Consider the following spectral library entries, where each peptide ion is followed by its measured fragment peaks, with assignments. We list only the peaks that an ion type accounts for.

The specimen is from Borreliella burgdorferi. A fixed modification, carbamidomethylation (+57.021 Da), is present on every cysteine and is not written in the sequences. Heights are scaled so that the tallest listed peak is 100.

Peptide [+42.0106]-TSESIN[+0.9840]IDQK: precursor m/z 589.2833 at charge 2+
84.081  32.5 immonium K-NH3,
86.097  86.3 immonium L/I,
101.071  14.9 immonium Q,
102.055  24.1 immonium E,
129.102  100.0 y1-H2O,
130.086  31.8 y1-NH3,
147.113  95.2 y1,
275.172  90.8 y2,
485.273  15.7 y4-H2O,
503.283  38.1 y4,
618.310  48.3 y5,
731.394  64.7 y6
Probability: 95%